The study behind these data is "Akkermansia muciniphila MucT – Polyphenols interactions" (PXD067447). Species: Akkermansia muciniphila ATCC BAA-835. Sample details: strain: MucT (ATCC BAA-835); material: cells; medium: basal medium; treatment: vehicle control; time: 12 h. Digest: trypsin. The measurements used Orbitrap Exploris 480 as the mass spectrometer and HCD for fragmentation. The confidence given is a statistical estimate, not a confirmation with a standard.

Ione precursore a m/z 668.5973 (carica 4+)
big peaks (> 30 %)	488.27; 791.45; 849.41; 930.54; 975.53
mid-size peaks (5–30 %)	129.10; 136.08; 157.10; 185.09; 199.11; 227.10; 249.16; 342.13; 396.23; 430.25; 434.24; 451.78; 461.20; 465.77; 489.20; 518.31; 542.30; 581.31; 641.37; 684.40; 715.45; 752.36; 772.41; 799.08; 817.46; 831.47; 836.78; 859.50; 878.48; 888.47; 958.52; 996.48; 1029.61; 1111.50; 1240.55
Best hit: YLADRLPELDWFGHGIREIENK [60%]
Fragment matches:
y(8): 958.52
y(20) 3+: 799.08
y(21) 3+ +L: 836.78
y(1)-H2O: 129.10
a(2): 249.16
immonium Y: 136.08
Likely co-fragmented peptide: VFKVQISGAVPSPLFVMGK (3+, m/z 668.72): y(4) 434.24, y(5) 581.31, b(6) 715.45, y(7) 791.45, b(8) 859.50, y(8) 878.48, b(9) 930.54, y(9) 975.53, b(10) 1029.61